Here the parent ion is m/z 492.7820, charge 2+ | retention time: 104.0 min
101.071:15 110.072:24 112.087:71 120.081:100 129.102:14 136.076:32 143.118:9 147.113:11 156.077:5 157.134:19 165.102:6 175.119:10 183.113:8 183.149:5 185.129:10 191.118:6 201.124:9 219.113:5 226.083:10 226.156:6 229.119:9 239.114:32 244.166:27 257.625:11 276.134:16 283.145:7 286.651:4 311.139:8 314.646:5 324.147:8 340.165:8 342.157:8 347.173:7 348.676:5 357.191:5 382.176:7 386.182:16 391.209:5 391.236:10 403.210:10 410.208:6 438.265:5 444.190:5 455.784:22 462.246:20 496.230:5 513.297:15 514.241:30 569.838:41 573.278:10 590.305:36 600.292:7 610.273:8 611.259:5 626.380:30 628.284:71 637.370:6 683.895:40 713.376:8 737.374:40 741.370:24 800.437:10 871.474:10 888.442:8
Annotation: y1 +K = 147.113; y2 +P = 244.166; y3 +F = 391.236; y5 +FV = 637.370; y6 +Y = 800.437; y7 +A = 871.474; b2 +IA = 185.129; y1-H2O = 129.102; y2-H2O = 226.156; a2 = 157.134; int(AYF) = 382.176; int(YFV) = 410.208; imm. F = 120.081; imm. Y = 136.076
Assignment: IAYFVFPK
Certainty: 0.98
Other contenders: none
Elemental formula: C52H73N9O10
Theoretical neutral mass: 983.5480 Da
Error: +1.4 ppm
Intensity explained: 26%
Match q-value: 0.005
Neutral mass: 983.549 Da
Order not shown by the fragments: F4-V5

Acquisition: Peptides were generated by digestion with trypsin. Data were collected with HCD fragmentation on Orbitrap Exploris 240.